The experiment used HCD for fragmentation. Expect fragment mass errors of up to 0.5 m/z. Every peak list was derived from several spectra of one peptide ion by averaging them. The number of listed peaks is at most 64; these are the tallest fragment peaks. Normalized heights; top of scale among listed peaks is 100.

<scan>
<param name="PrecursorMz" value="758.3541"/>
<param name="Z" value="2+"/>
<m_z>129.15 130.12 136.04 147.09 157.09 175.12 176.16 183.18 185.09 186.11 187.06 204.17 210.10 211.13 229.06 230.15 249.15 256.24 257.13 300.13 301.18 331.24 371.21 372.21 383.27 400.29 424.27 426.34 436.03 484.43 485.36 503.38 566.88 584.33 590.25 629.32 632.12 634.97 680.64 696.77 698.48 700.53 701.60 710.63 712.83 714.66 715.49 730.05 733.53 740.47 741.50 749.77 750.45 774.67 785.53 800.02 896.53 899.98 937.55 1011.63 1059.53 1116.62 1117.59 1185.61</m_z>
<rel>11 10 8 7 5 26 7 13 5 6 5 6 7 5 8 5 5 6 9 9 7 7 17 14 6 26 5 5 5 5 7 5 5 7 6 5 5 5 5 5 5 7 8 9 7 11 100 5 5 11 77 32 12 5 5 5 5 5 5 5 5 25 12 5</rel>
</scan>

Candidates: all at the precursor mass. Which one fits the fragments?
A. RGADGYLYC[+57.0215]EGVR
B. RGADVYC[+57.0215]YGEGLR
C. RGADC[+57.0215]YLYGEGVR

A, RGADGYLYC[+57.0215]EGVR.

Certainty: confident
Peak annotations:
715.49 b7-H2O
749.77 precursor-H2O^2
175.12 y1
400.29 b4
1116.62 y9
1117.59 y9 13C
129.15 a1
257.13 a3 or y2-NH3
136.04 immonium Y
331.24 y3
186.11 a2
383.27 b4-NH3
256.24 y2-H2O
157.09 y1-H2O
1185.61 b10
1059.53 y8
733.53 b7